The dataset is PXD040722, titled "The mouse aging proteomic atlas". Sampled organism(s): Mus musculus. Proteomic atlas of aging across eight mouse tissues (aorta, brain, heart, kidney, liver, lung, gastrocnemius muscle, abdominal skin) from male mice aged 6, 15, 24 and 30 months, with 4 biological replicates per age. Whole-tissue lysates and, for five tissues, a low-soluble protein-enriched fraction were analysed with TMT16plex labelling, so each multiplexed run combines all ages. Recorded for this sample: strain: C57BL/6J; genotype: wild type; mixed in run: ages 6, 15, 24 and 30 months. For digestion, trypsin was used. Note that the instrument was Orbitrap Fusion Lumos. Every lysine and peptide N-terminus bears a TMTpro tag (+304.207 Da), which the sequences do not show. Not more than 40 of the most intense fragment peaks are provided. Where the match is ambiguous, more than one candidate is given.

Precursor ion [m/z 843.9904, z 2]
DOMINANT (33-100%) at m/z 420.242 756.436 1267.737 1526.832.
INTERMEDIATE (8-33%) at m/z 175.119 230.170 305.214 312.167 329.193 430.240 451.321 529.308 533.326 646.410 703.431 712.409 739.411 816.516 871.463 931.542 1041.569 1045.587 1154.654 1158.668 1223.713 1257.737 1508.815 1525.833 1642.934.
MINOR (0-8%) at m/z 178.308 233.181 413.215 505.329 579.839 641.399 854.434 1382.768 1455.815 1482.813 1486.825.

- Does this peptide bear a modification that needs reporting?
  The answer is no.

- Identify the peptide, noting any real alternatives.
  DLIGIDNLVTPGR
Certainty: 0.99
Also possible: none

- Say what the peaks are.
  756.436 -> y7 | 1267.737 -> y12 | 420.242 -> b1 | 1041.569 -> y10 | 533.326 -> b2 | 329.193 -> y3 | 646.410 -> b3 | 312.167 -> y3-NH3 | 931.542 -> b6 | 703.431 -> b4 | 1154.654 -> y11 | 430.240 -> y4 | 175.119 -> y1 | 1045.587 -> b7 | 305.214 -> cleaved tag | 816.516 -> b5 | 1158.668 -> b8 | 1257.737 -> b9 | 871.463 -> y8 | 739.411 -> y7-NH3 | 529.308 -> y5 | 505.329 -> a2 | 413.215 -> y4-NH3 | 854.434 -> y8-NH3

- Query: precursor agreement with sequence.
  With a calculated m/z of 843.9891, the error comes to +1.5 ppm.

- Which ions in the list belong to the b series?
  b1, b2, b3, b4, b5, b6, b7, b8 and b9.

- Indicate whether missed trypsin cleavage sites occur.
  Zero missed sites.